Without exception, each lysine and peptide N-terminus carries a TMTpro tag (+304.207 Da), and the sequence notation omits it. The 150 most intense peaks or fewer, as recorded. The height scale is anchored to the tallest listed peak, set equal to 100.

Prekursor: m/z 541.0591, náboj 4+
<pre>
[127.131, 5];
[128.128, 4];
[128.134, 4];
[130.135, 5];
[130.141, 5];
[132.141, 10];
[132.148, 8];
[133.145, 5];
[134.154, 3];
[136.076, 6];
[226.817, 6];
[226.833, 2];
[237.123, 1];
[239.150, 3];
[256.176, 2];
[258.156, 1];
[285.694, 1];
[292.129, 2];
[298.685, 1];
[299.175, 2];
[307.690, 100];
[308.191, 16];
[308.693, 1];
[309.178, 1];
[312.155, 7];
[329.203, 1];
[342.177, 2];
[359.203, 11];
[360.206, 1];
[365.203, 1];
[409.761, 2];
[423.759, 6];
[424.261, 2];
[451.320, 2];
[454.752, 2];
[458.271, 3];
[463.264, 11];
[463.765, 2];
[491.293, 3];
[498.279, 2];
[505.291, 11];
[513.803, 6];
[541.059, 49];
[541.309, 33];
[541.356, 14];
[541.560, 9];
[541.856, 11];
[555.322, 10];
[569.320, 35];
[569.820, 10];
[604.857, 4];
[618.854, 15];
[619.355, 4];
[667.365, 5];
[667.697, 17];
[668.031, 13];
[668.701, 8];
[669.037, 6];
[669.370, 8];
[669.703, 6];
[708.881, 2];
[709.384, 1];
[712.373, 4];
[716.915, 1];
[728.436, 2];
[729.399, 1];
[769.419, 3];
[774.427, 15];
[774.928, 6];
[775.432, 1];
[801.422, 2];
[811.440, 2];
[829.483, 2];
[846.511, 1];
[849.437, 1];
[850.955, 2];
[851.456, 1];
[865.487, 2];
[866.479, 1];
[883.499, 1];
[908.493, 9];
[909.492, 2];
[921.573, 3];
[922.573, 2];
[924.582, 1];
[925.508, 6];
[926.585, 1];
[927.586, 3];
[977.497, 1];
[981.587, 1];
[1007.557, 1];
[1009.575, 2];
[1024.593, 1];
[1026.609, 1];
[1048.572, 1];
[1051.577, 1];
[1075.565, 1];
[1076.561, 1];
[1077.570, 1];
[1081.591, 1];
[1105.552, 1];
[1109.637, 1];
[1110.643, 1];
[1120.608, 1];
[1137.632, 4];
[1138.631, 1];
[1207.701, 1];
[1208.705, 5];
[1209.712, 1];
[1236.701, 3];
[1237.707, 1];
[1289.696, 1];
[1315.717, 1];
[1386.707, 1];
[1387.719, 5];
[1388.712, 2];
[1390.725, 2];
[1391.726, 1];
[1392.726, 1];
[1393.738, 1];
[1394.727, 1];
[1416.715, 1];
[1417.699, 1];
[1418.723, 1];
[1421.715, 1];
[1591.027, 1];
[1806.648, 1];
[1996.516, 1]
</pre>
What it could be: {"RVGGATYQVPVDVRPSR": "very strong, 99%"}
Formula: C88[13C]7H158N28[15N]2O27
Mass error: -0.7 ppm
Share of listed intensity explained: 73%
Bonds covered: 11 of 16
From protein: Small ribosomal subunit protein uS7 (rpsG, Q6MJ12)
Protein positions: 80-96
Organism: Bdellovibrio bacteriovorus
Precursor neutral mass: 2160.207 Da
Peak identities: y3 = 359.203, y4^2+ = 258.156, y5^2+ = 307.690, y6 = 729.399, y6^2+ = 365.203, y8^2+ = 463.264, y8^3+ = 309.178, y9 = 1024.593, y11 = 1315.717, y12^2+ = 708.881, y15^2+ = 801.422, y16^2+ = 850.955, b6 = 846.511, b6^2+ = 423.759, b7 = 1009.575, b7^2+ = 505.291, b8 = 1137.632, b8^2+ = 569.320, b9 = 1236.701, b9^2+ = 618.854, b11^2+ = 716.915, b12^2+ = 774.427, y3-17 = 342.177, y4-17 = 498.279, y5-18^2+ = 298.685, y5-17^2+ = 299.175, y6-17 = 712.373, y7-17 = 811.440, y8-17 = 908.493, y8-17^2+ = 454.752, y9-17 = 1007.557, b4-17^2+ = 329.203, b5-17 = 728.436, b6-17 = 829.483, b8-17 = 1120.608, a8 = 1109.637, a9 = 1208.705, prec^4+ = 541.059, int VR = 256.176, int YQ = 292.129, int PVD = 312.155, immonium Y = 136.076, reporter = 127.131, reporter = 128.128, reporter = 128.134, reporter = 130.135, reporter = 130.141, reporter = 132.141, reporter = 132.148, reporter = 133.145, reporter = 134.154, y5^2+ isotope = 308.191, y5^2+ 2nd isotope = 308.693, y3 isotope = 360.206, b6^2+ isotope = 424.261, y8^2+ isotope = 463.765, prec^4+ isotope = 541.309, prec^4+ 2nd isotope = 541.560, b8^2+ isotope = 569.820, b9^2+ isotope = 619.355, y12^2+ isotope = 709.384, b12^2+ isotope = 774.928, b12^2+ 2nd isotope = 775.432, y16^2+ isotope = 851.456, y8-17 isotope = 909.492, a8 isotope = 1110.643, b8 isotope = 1138.631, a9 isotope = 1209.712, b9 isotope = 1237.707

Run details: The origin of the sample is Bdellovibrio bacteriovorus HD100. Conditions of this sample: strain: HD100 and K-12 MG1655; material: cell pellet; genotype: wild type; medium: Ca/HEPES buffer. The proteins underwent trypsin digestion. Spectrometer: Orbitrap Fusion Lumos.